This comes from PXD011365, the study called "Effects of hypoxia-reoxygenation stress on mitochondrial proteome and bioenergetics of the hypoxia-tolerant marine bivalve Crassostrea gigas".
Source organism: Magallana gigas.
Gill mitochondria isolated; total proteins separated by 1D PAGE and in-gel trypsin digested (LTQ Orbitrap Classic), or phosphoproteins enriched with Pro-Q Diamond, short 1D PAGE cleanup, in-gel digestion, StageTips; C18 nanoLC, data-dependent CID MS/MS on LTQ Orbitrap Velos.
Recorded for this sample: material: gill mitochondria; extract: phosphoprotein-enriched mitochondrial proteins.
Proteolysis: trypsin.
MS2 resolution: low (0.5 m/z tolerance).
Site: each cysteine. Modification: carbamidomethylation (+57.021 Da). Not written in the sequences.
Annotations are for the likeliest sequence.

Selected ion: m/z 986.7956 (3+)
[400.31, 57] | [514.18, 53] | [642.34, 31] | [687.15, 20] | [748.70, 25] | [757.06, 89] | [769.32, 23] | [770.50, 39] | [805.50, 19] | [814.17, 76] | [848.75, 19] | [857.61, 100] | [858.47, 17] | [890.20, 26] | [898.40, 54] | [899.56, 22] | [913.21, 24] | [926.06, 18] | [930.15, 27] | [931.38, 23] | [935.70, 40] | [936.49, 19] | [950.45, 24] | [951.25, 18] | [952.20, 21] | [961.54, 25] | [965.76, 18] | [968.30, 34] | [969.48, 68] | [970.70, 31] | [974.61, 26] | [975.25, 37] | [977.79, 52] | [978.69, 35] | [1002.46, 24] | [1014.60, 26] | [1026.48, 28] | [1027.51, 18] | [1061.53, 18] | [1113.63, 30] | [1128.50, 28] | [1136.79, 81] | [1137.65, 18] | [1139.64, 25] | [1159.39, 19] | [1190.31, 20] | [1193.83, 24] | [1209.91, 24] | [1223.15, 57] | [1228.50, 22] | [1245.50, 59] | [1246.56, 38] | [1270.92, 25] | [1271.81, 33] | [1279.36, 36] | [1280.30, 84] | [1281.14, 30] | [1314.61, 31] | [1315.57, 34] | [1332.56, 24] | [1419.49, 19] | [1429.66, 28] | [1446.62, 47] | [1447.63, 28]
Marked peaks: 400.31 (y3 +PQR), 514.18 (y4 +N), 642.34 (y5 +Q), 770.50 (y6 +Q), 898.40 (y7 +Q), 1026.48 (y8 +Q), 1139.64 (y9 +L), 757.06 (y12^2+ +PFE), 814.17 (y13^2+ +N), 857.61 (y14^2+ +S), 935.70 (y16^2+ +GV), 1014.60 (y18^2+ +AS), 1136.79 (y20^2+ +PF), 1193.83 (y21^2+ +N), 1279.36 (y23^2+ +GN), 1314.61 (y24^2+ +A), 687.15 (b7), 1002.46 (b10 +PFA), 1245.50 (b13 +SGV), 1332.56 (b14 +S), 1446.62 (b15 +N), 1159.39 (b22^2+), 1223.15 (b23^2+ +Q), 1280.30 (b24^2+ +N), 1128.50 (b12-18), 1228.50 (b13-17), 899.56 (y7 M+1), 1027.51 (y8 M+1), 1246.56 (b13 M+1), 1447.63 (b15 M+1)
Potential peptides:
1) NESAGNNPFASGVSNPFELQQQQNPQR | confident, 99%
PTMs: none | Monoisotopic mass: 2957.3652 Da | Precursor error: -0.1 ppm | Intensity explained: 58% | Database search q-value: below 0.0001 | Residues whose order the peaks leave open: N1-S3, G5-N6, P8-F9, G12-V13, P16-E18, P25-R27